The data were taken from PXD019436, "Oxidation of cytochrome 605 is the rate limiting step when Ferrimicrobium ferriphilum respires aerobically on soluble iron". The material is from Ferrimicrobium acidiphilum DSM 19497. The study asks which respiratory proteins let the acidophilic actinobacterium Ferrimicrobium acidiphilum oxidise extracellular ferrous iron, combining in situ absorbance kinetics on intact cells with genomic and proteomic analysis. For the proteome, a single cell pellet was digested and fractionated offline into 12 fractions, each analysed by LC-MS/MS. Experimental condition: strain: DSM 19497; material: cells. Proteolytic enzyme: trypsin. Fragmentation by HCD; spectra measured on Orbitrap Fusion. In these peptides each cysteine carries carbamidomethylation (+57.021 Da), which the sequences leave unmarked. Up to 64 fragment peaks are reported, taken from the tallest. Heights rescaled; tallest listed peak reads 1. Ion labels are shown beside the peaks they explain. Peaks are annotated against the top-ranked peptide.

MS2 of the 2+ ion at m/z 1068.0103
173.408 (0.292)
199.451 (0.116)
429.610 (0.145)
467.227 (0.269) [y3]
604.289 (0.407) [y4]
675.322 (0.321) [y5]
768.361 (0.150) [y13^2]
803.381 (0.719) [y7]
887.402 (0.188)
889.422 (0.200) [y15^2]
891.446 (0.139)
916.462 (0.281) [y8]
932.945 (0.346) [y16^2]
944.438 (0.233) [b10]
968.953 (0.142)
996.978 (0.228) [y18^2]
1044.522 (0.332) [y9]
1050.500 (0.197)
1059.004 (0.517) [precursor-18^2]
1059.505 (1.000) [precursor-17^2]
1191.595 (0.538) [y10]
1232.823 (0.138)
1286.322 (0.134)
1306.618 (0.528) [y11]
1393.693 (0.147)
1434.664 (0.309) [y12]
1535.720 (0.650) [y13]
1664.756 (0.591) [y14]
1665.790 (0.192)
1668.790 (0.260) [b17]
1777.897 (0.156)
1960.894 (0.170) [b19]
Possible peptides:
* AAGASLETQDFQLGAAHYER: 99%
Calculated mass: 2134.0079 Da
Source protein: 3-isopropylmalate dehydrogenase (leuB, A0A0D8FWL2)
Location: 27-46
Observed mass: 2134.006 Da
Order not fixed by the main ion series: G3-A4, G14-A15, Y18-E19